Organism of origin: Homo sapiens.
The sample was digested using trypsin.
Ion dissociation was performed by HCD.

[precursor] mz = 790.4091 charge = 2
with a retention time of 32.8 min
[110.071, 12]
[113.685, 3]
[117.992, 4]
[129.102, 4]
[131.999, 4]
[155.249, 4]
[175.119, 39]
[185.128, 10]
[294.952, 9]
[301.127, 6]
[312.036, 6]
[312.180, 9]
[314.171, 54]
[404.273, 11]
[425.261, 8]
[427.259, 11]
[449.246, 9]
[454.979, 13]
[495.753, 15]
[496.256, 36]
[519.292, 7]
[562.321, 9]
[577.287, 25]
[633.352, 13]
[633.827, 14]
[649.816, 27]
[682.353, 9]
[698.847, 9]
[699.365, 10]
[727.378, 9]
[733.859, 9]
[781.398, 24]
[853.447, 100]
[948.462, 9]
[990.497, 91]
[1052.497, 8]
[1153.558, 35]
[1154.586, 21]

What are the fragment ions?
{"175.119": "y1", "312.180": "y2", "425.261": "y3", "633.352": "y5", "853.447": "y7", "990.497": "y8", "495.753": "y8++", "1153.558": "y9", "577.287": "y9++", "633.827": "y10++", "733.859": "y12++", "185.128": "b2", "314.171": "b3", "427.259": "b4", "727.378": "b6", "781.398": "precursor-H2O++", "301.127": "int. YH", "110.071": "Imm-H"}

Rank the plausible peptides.
1. LAELYHGYHAIHR (confidence 0.99)

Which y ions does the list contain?
y1, y2, y3, y5, y7, y8, y9, y10 and y12.

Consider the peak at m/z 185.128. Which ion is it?
Peak m/z 185.128 -> b2: the first 2 residues (LA), charge 1+.

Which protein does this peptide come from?
Intraflagellar transport protein 122 homolog (IFT122, Q9HBG6), residues 948 to 960.